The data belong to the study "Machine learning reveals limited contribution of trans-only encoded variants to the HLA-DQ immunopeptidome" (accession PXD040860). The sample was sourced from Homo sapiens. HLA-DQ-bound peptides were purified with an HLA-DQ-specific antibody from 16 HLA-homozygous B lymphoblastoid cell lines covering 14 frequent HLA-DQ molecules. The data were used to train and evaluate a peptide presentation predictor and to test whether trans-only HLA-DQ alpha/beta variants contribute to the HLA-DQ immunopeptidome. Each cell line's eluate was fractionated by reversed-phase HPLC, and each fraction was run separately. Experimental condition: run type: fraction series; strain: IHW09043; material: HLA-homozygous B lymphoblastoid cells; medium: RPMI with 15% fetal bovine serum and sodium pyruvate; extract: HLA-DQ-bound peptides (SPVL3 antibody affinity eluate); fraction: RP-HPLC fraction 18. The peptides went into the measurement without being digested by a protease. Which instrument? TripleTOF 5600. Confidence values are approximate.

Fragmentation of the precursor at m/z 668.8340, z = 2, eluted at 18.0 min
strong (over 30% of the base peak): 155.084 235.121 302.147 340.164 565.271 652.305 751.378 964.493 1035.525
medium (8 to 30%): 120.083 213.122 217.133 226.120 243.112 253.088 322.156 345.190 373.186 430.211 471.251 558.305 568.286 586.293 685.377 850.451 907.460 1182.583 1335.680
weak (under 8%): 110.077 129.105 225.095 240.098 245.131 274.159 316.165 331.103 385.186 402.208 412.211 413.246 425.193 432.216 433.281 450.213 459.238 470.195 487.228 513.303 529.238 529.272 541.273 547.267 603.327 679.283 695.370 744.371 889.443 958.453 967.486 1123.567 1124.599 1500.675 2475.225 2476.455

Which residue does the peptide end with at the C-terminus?
It is serine (S).

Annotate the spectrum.
y10 = 964.493 | y3 = 340.164 | y5 = 565.271 | y6 = 652.305 | y11 = 1035.525 | y7 = 751.378 | PH internal = 235.121 | b3 = 302.147 | b2 = 155.084 | y3-H2O = 322.156 | b7 = 586.293 | y9 = 907.460 | y2 = 243.112 | b7-H2O = 568.286 | b4 = 373.186 | y12 = 1182.583 | immonium F = 120.083 | b8 = 685.377 | y8 = 850.451 | PQ internal = 226.120 | PF-CO internal = 217.133 | a7 = 558.305 | b5 = 430.211 | a3 = 274.159 | PFA internal = 316.165 | a6 = 459.238 | y5-H2O = 547.267 | y2-H2O = 225.095 | y9-H2O = 889.443 | PF internal = 245.131 | b6 = 487.228 | y4-H2O = 450.213

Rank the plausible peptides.
GPFAGGVVSPQPHS
Posterior probability: 99%
Alternative assignments: none in contention

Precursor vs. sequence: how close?
The error is -2.8 ppm, given a calculated m/z of 668.8359.

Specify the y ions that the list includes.
y2, y3, y5, y6, y7, y8, y9, y10, y11 and y12.

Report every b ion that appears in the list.
b2, b3, b4, b5, b6, b7 and b8.

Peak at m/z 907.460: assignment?
For m/z 907.460, the assignment is y9: the last 9 residues (GVVSPQPHS), charge 1+.